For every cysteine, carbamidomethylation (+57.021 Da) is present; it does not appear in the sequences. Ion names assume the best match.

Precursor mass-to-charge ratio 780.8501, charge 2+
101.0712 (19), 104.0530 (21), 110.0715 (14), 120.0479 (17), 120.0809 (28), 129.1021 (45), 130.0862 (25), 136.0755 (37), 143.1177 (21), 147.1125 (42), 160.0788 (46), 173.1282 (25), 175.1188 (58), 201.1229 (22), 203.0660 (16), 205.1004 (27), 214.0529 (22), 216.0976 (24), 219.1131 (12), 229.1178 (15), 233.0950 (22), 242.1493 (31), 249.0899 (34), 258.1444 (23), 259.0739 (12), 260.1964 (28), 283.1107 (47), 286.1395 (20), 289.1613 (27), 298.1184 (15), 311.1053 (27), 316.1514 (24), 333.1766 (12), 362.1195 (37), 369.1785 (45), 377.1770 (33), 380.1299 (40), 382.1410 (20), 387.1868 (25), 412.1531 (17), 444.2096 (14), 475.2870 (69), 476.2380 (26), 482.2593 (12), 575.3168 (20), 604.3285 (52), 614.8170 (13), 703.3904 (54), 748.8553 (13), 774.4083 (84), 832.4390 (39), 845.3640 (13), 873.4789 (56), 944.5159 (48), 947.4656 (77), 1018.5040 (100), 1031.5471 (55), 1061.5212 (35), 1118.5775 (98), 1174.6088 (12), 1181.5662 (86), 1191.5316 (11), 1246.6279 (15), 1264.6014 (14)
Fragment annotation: imm. Q = 101.0712, imm. M = 104.0530, y(1)-H2O = 129.1021, y(1)-NH3 = 130.0862, imm. Y = 136.0755, y(1) = 147.1125, a(2) = 205.1004, b(2) = 233.0950, y(2) = 260.1964, b(3)-H2O = 362.1195, b(3) = 380.1299, internal M(+15.99)YA = 382.1410, internal TM(+15.99)Y = 412.1531, y(4) = 475.2870, y(5) = 604.3285, y(6) = 703.3904, y(7) = 832.4390, y(8) = 947.4656, y(9) = 1018.5040, y(10) = 1181.5662, y(11)-CH4SO = 1264.6014
Ranked matches:
1. MTM(+15.99)YADEVESQLK	0.60
2. M(+15.99)TMYADEVESQLK	0.35
Protein: Nuclear cap-binding protein subunit 3 (NCBP3, Q53F19); Protein positions: 422-434
Probable second peptide in the scan: SDLQSSAVAQVVSDR (2+), giving y(1) = 175.1188, b(2) = 203.0660, b(3) = 316.1514, y(3) = 377.1770, b(4) = 444.2096, y(5) = 575.3168, y(7) = 774.4083, y(8) = 873.4789, y(9) = 944.5159, y(10) = 1031.5471, y(11) = 1118.5775, y(12) = 1246.6279

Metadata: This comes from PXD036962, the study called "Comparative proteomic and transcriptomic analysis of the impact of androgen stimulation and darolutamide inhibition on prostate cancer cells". Biological source: Homo sapiens. Experimental condition: strain: VCaP; material: prostate cancer cell line. Proteins were proteolysed with trypsin. The spectra come from Q Exactive Plus, and fragmentation was by HCD.